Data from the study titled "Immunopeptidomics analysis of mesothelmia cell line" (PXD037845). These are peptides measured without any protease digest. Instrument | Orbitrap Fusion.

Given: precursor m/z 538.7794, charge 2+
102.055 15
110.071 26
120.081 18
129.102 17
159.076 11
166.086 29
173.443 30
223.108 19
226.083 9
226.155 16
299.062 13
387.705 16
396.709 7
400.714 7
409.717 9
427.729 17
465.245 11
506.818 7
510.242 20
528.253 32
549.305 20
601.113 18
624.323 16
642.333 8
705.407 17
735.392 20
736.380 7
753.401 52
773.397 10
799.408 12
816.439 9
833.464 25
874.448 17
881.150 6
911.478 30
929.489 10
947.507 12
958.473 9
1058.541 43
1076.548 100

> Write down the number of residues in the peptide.
Residues: 9.

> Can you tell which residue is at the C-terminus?
Residue: phenylalanine (F).

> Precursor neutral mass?
The expression (m/z − 1.00728) × 2 evaluates to 1075.544 Da.

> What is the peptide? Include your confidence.
1) ENQRPKTGF (confidence 99%)

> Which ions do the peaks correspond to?
102.055 → a1
120.081 → imm F
159.076 → internal-TG
166.086 → y1
223.108 → y2
226.083 → b2-H2O
226.155 → internal-PK
427.729 → b7 2+
510.242 → b4-H2O
528.253 → b4
549.305 → y5
705.407 → y6
735.392 → b6-H2O
736.380 → b6-NH3
753.401 → b6
816.439 → y7-NH3
833.464 → y7
911.478 → b8
929.489 → y8-H2O
947.507 → y8
1076.548 → precursor